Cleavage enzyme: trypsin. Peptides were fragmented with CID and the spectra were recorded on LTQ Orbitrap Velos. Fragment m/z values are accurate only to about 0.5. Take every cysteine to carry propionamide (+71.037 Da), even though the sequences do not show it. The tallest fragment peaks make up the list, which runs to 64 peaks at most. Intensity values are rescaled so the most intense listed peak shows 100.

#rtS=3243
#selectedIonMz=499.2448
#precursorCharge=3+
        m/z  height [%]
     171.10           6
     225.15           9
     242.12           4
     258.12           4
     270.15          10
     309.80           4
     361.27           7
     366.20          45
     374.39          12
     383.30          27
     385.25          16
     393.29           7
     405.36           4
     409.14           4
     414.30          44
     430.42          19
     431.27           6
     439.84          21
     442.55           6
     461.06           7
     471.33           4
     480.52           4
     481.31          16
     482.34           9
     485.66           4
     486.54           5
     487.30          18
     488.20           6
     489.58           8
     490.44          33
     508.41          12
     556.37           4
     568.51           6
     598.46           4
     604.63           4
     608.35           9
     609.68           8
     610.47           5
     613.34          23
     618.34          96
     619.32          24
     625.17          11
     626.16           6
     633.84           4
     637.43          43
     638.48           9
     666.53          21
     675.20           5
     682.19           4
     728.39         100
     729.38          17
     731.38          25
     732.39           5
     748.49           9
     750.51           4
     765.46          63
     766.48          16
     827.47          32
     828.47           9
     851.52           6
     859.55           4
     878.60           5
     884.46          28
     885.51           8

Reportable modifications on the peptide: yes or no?
None.

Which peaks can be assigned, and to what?
y3: 361.27
y4: 508.41
y5: 637.43
y6: 765.46
y6++: 383.30
y7: 878.60
y7++: 439.84
b4: 487.30
b5: 618.34
b5++: 309.80
b6: 731.38
b6++: 366.20
b7: 859.55
b7++: 430.42
b9++: 568.51
y6-NH3: 748.49
y6-H2O++: 374.39
b11-H2O++: 666.53
b4 13C: 488.20
b5 13C: 619.32
y5 13C: 638.48
b6 13C: 732.39
y6 13C: 766.48

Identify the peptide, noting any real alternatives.
HGYEMLQEFTIK
Certainty: 99%

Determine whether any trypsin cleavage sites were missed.
It has none.

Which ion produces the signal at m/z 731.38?
You are looking at b6 at m/z 731.38, which corresponds to the first 6 residues (HGYEML), charge 1+.

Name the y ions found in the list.
y3, y4, y5, y6 and y7.